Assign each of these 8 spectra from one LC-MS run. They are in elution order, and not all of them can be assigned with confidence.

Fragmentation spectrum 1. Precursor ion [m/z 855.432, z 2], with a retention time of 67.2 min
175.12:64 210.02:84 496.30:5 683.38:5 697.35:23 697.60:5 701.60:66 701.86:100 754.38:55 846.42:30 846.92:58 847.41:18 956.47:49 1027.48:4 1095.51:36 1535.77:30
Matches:
  VVNVRDASDEEIAHR, probability 90%
Molecular formula: C70H116N24O26
Matched intensity: 43%
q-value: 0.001
Taxon: Pseudomonas putida
Residues whose order the peaks leave open: V1-D6, A7-D9, I12-H14
Marked peaks:
175.12  y1
496.30  y4
683.38  b6
754.38  y6
846.42  prec-H2O^2+
846.92  prec-NH3^2+
956.47  b9
1027.48  y9

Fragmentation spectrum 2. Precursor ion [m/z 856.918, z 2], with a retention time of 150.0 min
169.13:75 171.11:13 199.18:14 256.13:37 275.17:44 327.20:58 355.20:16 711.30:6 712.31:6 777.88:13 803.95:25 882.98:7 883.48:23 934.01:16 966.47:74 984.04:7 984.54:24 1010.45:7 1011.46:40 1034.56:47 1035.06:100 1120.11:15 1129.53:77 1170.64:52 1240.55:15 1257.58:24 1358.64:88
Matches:
  TGPVTQYGDMQFIGAK, probability 90%
Molecular formula: C76H117N19O24S
Matched intensity: 50%
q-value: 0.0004
Taxon: Pseudomonas putida
Residues whose order the peaks leave open: T1-G2, G8-I13, G14-K16
Marked peaks:
171.11  int(IG)
256.13  b3
275.17  y3
327.20  a4
355.20  b4
777.88  y14^2+
966.47  y9
1129.53  y10
1240.55  y11-NH3
1257.58  y11
1358.64  y12

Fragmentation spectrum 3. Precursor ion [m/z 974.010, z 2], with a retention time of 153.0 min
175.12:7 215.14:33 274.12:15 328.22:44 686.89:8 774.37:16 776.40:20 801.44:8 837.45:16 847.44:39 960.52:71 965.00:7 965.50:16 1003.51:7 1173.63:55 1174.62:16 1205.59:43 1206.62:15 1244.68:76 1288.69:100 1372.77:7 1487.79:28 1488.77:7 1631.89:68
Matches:
  LC(+57.02)SVDKANVLASSQLWR, probability 99%
Molecular formula: C84H139N25O26S
Matched intensity: 53%
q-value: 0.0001
Taxon: Pseudomonas putida
Residues whose order the peaks leave open: L1-C2, S3-V4, N8-V9, S12-W16
Marked peaks:
175.12  y1
274.12  b2
686.89  y12^2+
774.37  b7
776.40  y6
837.45  y15^2+
847.44  y7
960.52  y8
965.00  prec-H2O^2+
965.50  prec-NH3^2+
1173.63  y10
1244.68  y11
1372.77  y12
1487.79  y13

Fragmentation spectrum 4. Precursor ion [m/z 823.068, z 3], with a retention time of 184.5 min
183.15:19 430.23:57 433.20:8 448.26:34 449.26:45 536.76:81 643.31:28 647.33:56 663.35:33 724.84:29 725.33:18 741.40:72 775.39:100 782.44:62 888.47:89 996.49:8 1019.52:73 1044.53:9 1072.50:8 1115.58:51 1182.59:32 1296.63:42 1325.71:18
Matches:
  HYKLNSDVDVNYMIQTLREE, probability 90%
Molecular formula: C107H167N29O36S
Matched intensity: 56%
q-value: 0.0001
Taxon: Pseudomonas putida
Residues whose order the peaks leave open: H1-D9, T16-L17, R18-E20
Marked peaks:
433.20  y3
536.76  b9^2+
643.31  b11^2+
647.33  y5
724.84  b12^2+
775.39  y6
888.47  y7
1019.52  y8
1072.50  b9
1182.59  y9
1296.63  y10

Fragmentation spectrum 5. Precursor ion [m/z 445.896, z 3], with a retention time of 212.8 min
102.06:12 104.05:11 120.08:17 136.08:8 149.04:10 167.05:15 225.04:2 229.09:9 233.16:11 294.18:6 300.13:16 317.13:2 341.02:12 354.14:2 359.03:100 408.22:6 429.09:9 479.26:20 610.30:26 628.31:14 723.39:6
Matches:
  NGGAIAELMANFK, probability 98%
Molecular formula: C58H94N16O18S
Matched intensity: 42%
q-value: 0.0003
Taxon: Pseudomonas putida
Residues whose order the peaks leave open: N1-G3, I5-E7, F12-K13
Marked peaks:
102.06  imm(E)
104.05  imm(M)
120.08  imm(F)
229.09  b3
294.18  y2
300.13  b4
317.13  int(MAN)
408.22  y3
479.26  y4
610.30  y5
723.39  y6

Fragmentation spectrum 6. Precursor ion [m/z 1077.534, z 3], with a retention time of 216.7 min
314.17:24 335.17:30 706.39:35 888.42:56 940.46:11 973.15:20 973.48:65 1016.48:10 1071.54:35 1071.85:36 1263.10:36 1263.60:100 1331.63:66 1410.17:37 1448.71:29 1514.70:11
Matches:
  ALEVGVHC(+57.02)FNVESTDELERLQVVAAEMGK, probability 60%
Marked peaks:
314.17  b3
335.17  y3
706.39  b7
973.15  y26^3+
973.48  y26^3+ iso1
1071.54  prec-H2O^3+
1071.85  prec-NH3^3+
1263.10  y22^2+
1263.60  y22^2+ iso1
1331.63  y23^2+
1448.71  b26^2+

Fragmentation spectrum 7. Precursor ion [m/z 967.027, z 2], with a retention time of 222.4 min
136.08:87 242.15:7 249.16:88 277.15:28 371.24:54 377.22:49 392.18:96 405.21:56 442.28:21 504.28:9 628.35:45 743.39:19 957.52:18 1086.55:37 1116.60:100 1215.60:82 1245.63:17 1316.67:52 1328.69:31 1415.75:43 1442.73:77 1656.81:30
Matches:
  IAGYIVAEPFNALAENLK, probability 90%
Molecular formula: C90H141N21O26
Matched intensity: 42%
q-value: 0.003
Taxon: Pseudomonas putida
Residues whose order the peaks leave open: I1-G3, P9-K18
Marked peaks:
136.08  imm(Y)
242.15  b3
377.22  a4
405.21  b4
1116.60  y10
1245.63  y11
1316.67  y12
1415.75  y13
1656.81  b16-NH3
Probably co-isolated: YIDVNLEETLDWAPVR (2+, m/z 966.98): b2 277.15, y3 371.24, b3 392.18, y4 442.28, y5 628.35, y9 1086.55, y10 1215.60, y12 1442.73

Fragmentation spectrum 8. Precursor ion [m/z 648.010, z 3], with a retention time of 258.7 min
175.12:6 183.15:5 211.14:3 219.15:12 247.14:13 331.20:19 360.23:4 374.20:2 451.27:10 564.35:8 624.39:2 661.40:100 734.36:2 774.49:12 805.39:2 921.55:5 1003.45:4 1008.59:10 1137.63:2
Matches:
  VFIMDQAESFLPLYLR, probability 99%
Molecular formula: C92H140N20O24S
Matched intensity: 99%
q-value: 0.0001
Taxon: Pseudomonas putida
Residues whose order the peaks leave open: V1-F2, M4-Q6, Y14-L15
Marked peaks:
175.12  y1
183.15  int(LP-CO)
211.14  int(LP)
219.15  a2
247.14  b2
331.20  y5^2+
360.23  b3
374.20  int(PLY)
451.27  y3
564.35  y4
661.40  y5
734.36  b6
774.49  y6
805.39  b7
921.55  y7
1003.45  b9-H2O
1008.59  y8
1137.63  y9

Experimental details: Sample origin: Pseudomonas putida KT2440. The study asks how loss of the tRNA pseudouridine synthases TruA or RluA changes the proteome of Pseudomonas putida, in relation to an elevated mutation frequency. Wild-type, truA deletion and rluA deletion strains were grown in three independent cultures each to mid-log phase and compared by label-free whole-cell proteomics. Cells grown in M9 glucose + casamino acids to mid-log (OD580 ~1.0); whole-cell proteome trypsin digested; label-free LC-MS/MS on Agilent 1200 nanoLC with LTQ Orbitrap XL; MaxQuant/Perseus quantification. The sample: strain: PaW85 (KT2440 isogenic); material: whole cells; genotype: truA deletion; medium: M9 glucose + casamino acids; time: mid-log phase. The protease used was trypsin. Spectra from LTQ Orbitrap XL.